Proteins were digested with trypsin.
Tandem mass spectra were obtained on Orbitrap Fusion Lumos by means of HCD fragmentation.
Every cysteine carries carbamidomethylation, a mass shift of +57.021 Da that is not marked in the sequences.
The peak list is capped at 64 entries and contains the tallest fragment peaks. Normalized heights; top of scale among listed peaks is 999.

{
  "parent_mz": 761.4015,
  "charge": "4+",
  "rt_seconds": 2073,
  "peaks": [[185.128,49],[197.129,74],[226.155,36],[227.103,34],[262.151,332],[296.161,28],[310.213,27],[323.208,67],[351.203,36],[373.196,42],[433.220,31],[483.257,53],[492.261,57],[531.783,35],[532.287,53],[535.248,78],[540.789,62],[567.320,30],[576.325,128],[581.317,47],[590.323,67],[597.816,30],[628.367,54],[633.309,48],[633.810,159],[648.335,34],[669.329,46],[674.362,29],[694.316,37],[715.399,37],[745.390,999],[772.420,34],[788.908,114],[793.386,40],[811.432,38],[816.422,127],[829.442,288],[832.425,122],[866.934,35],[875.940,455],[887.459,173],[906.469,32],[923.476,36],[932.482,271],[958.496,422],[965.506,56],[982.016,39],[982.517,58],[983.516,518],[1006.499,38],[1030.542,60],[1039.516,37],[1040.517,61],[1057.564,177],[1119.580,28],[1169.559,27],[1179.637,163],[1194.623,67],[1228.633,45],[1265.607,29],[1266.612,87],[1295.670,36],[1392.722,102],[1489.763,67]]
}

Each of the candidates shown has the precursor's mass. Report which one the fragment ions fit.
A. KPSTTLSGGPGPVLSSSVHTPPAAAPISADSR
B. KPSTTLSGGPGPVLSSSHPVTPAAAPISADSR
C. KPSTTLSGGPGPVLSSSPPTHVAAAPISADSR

Candidate C.

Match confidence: very strong, 99%
Explained peaks:
- y2, 262.151
- y5, 535.248
- y6, 648.335
- y7, 745.390
- y7²⁺, 373.196
- y8, 816.422
- y9, 887.459
- y10, 958.496
- y11, 1057.564
- y12, 1194.623
- y12²⁺, 597.816
- y13, 1295.670
- y14, 1392.722
- y16²⁺, 788.908
- y17²⁺, 832.425
- y18²⁺, 875.940
- y19²⁺, 932.482
- y20²⁺, 982.016
- y21²⁺, 1030.542
- b2, 226.155
- b6, 628.367
- b7, 715.399
- b8, 772.420
- b9, 829.442
- b11, 983.516
- b11²⁺, 492.261
- b12²⁺, 540.789
- b13, 1179.637
- b13²⁺, 590.323
- y18-H2O²⁺, 866.934
- y19-H2O²⁺, 923.476
- b3-NH3, 296.161
- b9-H2O, 811.432
- b11-H2O, 965.506
- b11-H2O²⁺, 483.257
- b12-H2O²⁺, 531.783
- b13-H2O²⁺, 581.317
- internal PV, 197.129
- internal PVL, 310.213
- internal PGPV, 351.203
- internal PPTH, 433.220
- internal PPTHV, 532.287
- y20²⁺+i, 982.517